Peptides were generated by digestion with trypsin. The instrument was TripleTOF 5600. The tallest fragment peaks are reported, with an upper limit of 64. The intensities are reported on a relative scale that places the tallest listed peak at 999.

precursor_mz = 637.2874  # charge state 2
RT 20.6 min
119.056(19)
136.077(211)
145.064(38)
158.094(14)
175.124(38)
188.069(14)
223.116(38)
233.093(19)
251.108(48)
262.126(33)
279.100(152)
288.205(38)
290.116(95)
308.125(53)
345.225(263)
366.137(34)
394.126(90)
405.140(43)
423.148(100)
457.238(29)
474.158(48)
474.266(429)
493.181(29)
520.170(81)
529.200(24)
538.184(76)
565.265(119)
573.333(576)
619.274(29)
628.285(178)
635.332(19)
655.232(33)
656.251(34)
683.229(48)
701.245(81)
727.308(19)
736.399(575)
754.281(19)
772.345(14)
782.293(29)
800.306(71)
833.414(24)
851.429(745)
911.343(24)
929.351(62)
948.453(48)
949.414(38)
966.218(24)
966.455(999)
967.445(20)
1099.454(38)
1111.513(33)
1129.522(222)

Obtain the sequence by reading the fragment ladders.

Precursor record: m/z 637.2874 | charge 2+ | neutral mass 1272.560 Da.

From a start of water plus a proton (19.018), the y ions read from the C-terminal end:
y2 288.205: +269.187 = a gap that could be L/I + R
y3 345.225: +57.020 = G
y4 474.266: +129.041 = E
y5 573.333: +99.067 = V
y6 736.399: +163.066 = Y
y7 851.429: +115.030 = D
y8 966.455: +115.026 = D
y9 1129.522: +163.067 = Y
Last y -> MH+ (whole peptide): 144.05 = a gap that could be G + S

b ladder (N-terminus first), start = proton (1.007):
b2 145.064: +144.057 = a gap that could be G + S
b3 308.125: +163.061 = Y
b4 423.148: +115.023 = D
b5 538.184: +115.036 = D
b6 701.245: +163.061 = Y
b7 800.306: +99.061 = V
b8 929.351: +129.045 = E
b10 1099.454: +170.103 = a gap that could be A + V, or G + L/I
Taking water and the last b ion from MH+ leaves 156.10 = R

b 1099.454 plus y 288.205 differs from the neutral mass plus two protons by 113.08 = L/I

From these steps alone: (144.057 Da)YDDYVEGLR. Mass does not tell L from I, so L stands for either.

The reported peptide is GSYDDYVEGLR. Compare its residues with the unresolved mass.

GS accounts for the 144.057 gap (calc. 144.053).
Whole peptide: calculated 1272.562 Da, measured 1272.560.

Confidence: 99%
Fragment annotation:
136.08	imm(Y)
145.06	b2
158.09	y1-NH3
279.10	internal YD
288.21	y2
290.12	b3-H2O
308.13	b3
345.23	y3
394.13	internal YDD
405.14	b4-H2O
423.15	b4
457.24	y4-NH3
474.27	y4
520.17	b5-H2O
538.18	b5
565.27	y9^2
573.33	y5
628.29	prec-H2O^2
683.23	b6-H2O
701.25	b6
736.40	y6
782.29	b7-H2O
800.31	b7
833.41	y7-H2O
851.43	y7
911.34	b8-H2O
929.35	b8
948.45	y8-H2O
949.41	y8-NH3
966.46	y8
1099.45	b10
1111.51	y9-H2O
1129.52	y9